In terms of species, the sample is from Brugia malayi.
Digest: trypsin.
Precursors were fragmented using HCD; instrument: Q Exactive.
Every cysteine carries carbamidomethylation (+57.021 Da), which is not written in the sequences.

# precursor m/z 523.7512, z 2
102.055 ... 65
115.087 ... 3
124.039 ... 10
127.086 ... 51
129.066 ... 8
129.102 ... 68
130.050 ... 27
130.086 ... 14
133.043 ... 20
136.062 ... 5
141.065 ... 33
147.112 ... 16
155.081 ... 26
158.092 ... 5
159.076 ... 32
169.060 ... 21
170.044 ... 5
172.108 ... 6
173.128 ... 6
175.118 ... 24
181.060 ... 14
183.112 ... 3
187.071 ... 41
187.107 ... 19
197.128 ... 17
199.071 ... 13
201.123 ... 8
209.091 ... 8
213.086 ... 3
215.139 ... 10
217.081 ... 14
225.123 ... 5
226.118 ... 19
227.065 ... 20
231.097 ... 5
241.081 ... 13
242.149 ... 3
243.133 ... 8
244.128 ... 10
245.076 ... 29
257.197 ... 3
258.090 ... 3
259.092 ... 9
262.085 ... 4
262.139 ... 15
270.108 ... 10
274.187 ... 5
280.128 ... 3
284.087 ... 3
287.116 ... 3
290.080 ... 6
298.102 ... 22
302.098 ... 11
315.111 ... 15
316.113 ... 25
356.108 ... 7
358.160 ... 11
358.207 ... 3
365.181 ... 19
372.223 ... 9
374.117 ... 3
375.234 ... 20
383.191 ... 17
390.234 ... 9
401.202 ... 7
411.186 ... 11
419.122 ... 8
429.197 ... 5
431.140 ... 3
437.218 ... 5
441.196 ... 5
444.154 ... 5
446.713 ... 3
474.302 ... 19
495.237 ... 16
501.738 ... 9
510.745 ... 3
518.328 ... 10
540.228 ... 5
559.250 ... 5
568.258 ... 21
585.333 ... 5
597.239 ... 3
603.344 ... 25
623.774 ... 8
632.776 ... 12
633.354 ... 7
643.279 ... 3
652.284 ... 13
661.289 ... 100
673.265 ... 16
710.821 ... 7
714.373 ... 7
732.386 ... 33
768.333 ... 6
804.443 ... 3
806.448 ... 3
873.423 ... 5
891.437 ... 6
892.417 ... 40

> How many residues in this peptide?
Peptide length = 9 residues.

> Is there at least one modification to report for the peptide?
None to report.

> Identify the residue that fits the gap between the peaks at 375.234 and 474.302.
The gap comes to 99.068. The residue that fits is valine (V), residue mass 99.068.

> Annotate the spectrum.
102.055 [imm(E)]; 127.086 [a2]; 133.043 [imm(C(cam))]; 155.081 [b2]; 158.092 [y1-NH3]; 175.118 [y1]; 274.187 [y2]; 287.116 [a3]; 315.111 [b3]; 358.160 [internal-EEV]; 358.207 [y3-NH3]; 375.234 [y3]; 419.122 [internal-CEE]; 444.154 [b4]; 446.713 [y7²⁺]; 474.302 [y4]; 495.237 [y8²⁺]; 585.333 [y5-H2O]; 603.344 [y5]; 714.373 [y6-H2O]; 732.386 [y6]; 892.417 [y7]

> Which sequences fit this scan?
1. GPCEEVTVR (confidence 0.99)
Probably mixed in: EGEIEDVGEDEEEDKKDK (4+), giving 147.112 [y1]; 187.071 [b2]; 262.139 [y2]; 316.113 [b3]; 390.234 [y3]; 429.197 [b4]; 518.328 [y4]; 633.354 [y5]; 673.265 [b6]; 891.437 [y7]